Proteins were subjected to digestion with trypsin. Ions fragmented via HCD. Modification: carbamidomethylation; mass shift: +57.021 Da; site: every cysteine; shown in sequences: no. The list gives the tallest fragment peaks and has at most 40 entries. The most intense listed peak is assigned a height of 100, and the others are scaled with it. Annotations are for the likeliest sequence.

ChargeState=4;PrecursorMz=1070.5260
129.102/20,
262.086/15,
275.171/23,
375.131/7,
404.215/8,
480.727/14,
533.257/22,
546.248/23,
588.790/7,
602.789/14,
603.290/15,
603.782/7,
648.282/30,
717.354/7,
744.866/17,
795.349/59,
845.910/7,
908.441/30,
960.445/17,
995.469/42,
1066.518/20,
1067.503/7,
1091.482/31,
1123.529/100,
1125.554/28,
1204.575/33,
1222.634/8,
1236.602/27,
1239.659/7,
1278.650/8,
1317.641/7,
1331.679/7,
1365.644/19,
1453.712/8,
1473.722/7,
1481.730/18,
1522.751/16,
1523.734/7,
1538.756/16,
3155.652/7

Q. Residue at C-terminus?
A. The residue is lysine (K).

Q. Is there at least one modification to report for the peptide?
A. Yes. Mods: oxidation on M2.

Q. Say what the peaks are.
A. 275.17 = y3 +GAK; 404.22 = y4 +E; 533.26 = y5 +E; 648.28 = y6 +D; 795.35 = y7 +F; 908.44 = y8 +L; 995.47 = y9 +S; 1066.52 = y10 +A; 1123.53 = y11 +G; 1236.60 = y12 +I; 1365.64 = y13 +E; 1481.73 = y28(2+); 262.09 = b2 +NM[Oxidation]; 717.35 = b6; 960.45 = b8 +NE; 480.73 = b8(2+); 1091.48 = b9 +M; 546.25 = b9(2+); 1204.58 = b10 +I; 602.79 = b10(2+); 1317.64 = b11 +I; 744.87 = b14(2+) +GGG; 845.91 = b16(2+) +MA; 129.10 = y1-H2O; 375.13 = internal-NEM; 603.29 = b10(2+)+i

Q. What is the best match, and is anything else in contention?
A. NM[Oxidation]LDKVNEMIIGGGMAYTFLKVLNNMEIGASLFDEEGAK
Reliability: high

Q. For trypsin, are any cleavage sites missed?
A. Count: 2. Location: after K5 and K21.

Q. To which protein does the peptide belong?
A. Phosphoglycerate kinase 2 (PGK2, P07205), residues 226 to 264.

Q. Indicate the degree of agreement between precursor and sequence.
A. The expected m/z is 1070.5253, making the error +0.7 ppm.

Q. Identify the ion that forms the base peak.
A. The signal at m/z 1123.529 corresponds to y11, namely the last 11 residues (GASLFDEEGAK), charge 1+.